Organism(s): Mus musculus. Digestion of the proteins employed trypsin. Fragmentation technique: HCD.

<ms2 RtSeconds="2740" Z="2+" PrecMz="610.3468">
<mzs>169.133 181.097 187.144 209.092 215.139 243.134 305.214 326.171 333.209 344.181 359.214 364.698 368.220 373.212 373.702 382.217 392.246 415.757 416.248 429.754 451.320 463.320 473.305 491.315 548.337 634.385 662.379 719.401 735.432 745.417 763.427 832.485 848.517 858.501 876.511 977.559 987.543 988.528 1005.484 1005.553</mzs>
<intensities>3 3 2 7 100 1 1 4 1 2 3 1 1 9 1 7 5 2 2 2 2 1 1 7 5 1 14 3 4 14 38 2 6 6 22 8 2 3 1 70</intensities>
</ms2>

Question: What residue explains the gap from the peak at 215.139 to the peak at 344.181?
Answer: The gap comes to 129.042. The residue that fits is glutamate (E), residue mass 129.043.

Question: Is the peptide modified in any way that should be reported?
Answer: Yes. To report: a TMTpro tag on the N-terminus.

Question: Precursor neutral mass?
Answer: Subtract 1.00728 from the m/z and multiply the result by 2: 1218.679 Da.

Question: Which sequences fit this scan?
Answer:
- [+304.2071]-SVGNTIEPV (99%)

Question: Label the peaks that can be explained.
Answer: y2 = 215.139, y3 = 344.181, b1 = 392.246, b2 = 491.315, b3 = 548.337, b4 = 662.379, b5 = 763.427, b6 = 876.511, b7 = 1005.553, y3-H2O = 326.171, b2-H2O = 473.305, b5-H2O = 745.417, b6-H2O = 858.501, b7-H2O = 987.543, b7-NH3 = 988.528, a2 = 463.320, a4 = 634.385, a5 = 735.432, a6 = 848.517, a7 = 977.559, int IE = 243.134, whole tag = 305.214

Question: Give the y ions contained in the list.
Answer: y2 and y3.

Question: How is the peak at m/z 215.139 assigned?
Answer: mz=215.139; ion=y2; description=the last 2 residues (PV), charge 1+

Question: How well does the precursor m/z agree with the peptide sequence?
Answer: Theory gives m/z 610.3463; the error is then +0.8 ppm.